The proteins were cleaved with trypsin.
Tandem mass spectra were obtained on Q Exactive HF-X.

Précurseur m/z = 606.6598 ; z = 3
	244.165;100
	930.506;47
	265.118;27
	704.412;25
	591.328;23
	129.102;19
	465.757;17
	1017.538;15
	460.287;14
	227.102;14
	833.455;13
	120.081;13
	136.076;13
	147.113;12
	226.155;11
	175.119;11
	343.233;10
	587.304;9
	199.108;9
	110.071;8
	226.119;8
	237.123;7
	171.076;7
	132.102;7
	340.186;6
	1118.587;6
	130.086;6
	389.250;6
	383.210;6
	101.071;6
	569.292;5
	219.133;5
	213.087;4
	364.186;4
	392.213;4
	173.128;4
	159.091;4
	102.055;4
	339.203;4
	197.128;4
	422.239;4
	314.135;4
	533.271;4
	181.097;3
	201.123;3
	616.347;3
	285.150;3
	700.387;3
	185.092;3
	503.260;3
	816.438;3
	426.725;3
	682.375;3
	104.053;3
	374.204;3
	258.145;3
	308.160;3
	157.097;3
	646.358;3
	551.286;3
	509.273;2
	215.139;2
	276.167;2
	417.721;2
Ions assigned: 101.07 = Q immonium; 102.06 = E immonium; 104.05 = M immonium; 175.12 = y1; 276.17 = y2; 285.15 = b4-H2O 2+; 314.14 = int(SPE); 339.20 = int(PQL); 340.19 = int(PEL); 389.25 = y3; 392.21 = b6-H2O 2+; 460.29 = y4; 465.76 = y8 2+; 509.27 = y9 2+; 551.29 = y10-NH3 2+; 569.29 = b4-H2O; 587.30 = b4; 591.33 = y5; 682.38 = b5-H2O; 700.39 = b5; 704.41 = y6; 833.46 = y7; 930.51 = y8; 1017.54 = y9; 1118.59 = y10
Top hit: K[+162.0528]APQLTSPELMALTR [0.85] or something unlisted [0.15]
Modified residues: a hexose on K1
Elemental formula: C78H136N20O27S
Calculated monoisotopic mass: 1816.9605 Da
Precursor error: -1.6 ppm
Bond coverage: 11 of 14
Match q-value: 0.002
Neutral mass: 1816.958 Da